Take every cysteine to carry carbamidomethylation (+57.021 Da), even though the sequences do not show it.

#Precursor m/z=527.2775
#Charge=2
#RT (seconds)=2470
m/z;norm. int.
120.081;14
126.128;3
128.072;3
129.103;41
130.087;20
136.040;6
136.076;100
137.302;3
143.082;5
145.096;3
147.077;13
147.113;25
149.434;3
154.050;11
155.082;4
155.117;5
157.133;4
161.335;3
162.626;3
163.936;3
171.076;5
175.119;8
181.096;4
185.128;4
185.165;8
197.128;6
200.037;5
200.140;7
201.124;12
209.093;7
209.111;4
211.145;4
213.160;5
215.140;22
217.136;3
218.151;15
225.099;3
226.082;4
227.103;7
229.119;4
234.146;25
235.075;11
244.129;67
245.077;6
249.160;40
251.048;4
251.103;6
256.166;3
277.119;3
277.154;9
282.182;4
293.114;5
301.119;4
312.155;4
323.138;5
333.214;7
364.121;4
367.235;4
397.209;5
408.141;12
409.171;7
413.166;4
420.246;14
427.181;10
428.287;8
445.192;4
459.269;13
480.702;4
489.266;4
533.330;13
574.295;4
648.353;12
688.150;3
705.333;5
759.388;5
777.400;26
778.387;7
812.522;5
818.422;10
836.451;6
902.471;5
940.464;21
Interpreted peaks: 147.11 (y1 +K), 234.15 (y2 +S), 333.21 (y3 +V), 420.25 (y4 +S), 533.33 (y5 +I), 648.35 (y6 +D), 777.40 (y7 +E), 940.46 (y8 +Y), 277.15 (b2 +IY), 129.10 (y1-H2O), 130.09 (y1-NH3), 759.39 (y7-H2O), 249.16 (a2), 408.14 (int. YED), 445.19 (int. EDIS), 136.08 (imm. Y)
Best match: IYEDISVSK
Probability correct: 99%
Precursor mass error: +1.4 ppm; Bond coverage: 8 of 8; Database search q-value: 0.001; Neutral mass: 1052.540 Da; Order not fixed by the main ion series: none

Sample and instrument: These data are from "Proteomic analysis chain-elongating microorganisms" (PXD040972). Conditions of this sample: organism: Clostridium kluyveri-dominated enrichment culture; material: cell pellet; medium: mineral medium. Digestion enzyme: trypsin. Instrument used: Q Exactive. Fragmentation used: HCD.